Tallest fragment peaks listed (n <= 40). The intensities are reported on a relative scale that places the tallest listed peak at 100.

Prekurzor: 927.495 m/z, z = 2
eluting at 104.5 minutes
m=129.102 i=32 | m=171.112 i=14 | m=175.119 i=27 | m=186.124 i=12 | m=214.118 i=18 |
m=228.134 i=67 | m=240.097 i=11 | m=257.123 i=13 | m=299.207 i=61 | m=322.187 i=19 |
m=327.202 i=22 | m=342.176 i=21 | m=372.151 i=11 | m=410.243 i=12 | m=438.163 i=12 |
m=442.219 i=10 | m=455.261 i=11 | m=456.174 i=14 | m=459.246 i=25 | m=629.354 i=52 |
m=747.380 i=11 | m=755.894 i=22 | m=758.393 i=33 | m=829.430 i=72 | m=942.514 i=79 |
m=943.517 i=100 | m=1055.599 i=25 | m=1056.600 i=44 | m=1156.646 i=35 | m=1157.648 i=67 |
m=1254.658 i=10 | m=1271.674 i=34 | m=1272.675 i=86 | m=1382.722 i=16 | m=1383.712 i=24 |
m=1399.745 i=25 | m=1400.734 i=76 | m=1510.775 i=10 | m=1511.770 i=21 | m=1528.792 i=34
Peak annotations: 171.112 = b2, 175.119 = y1, 214.118 = GGV internal, 228.134 = b3, 257.123 = QQ internal, 299.207 = a4, 322.187 = y2, 327.202 = b4, 342.176 = GGVQ internal, 372.151 = QQD internal, 442.219 = y3-17, 455.261 = b5, 459.246 = y3, 629.354 = y5, 758.393 = y6, 829.430 = y7, 942.514 = y8, 1055.599 = y9, 1156.646 = y10, 1271.674 = y11, 1510.775 = y13-17
Top candidate: IGGVQQDTILAEGLHFR
Posterior probability: 99%
PTMs: none | Cleavages seen: 14 of 16 | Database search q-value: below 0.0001 | Source protein: Prohibitin-2 (Phb2, O35129) | Residues: 55-71 | Species: Mus musculus | Residues whose order the peaks leave open: I1-G2, G13-L14

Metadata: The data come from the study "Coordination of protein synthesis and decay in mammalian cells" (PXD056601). The sample material stems from Mus musculus. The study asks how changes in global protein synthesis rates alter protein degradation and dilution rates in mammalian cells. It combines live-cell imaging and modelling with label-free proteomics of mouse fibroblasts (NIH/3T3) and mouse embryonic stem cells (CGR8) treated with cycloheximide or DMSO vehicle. Enzyme: trypsin. Acquisition details: instrument Orbitrap Exploris 480, fragmentation HCD.